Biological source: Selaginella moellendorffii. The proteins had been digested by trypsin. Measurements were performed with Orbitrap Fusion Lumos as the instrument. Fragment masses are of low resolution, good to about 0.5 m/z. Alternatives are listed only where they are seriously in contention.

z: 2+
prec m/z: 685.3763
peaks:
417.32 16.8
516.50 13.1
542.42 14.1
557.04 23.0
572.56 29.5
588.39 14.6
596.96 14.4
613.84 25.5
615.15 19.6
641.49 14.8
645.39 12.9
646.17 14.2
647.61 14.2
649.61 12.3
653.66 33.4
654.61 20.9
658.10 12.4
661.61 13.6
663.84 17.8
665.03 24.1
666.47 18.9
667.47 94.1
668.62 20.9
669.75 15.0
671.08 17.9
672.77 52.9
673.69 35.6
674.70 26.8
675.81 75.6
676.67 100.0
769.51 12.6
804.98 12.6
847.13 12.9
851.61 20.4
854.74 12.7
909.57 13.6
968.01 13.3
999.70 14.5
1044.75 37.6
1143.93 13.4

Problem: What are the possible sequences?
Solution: ILVAEDNVVNQR - 0.95

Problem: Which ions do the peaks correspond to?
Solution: 417.32 [y3]; 516.50 [y4]; 572.56 [y10 2+]; 641.49 [b6]; 676.67 [prec-H2O 2+]; 854.74 [b8]; 1044.75 [y9]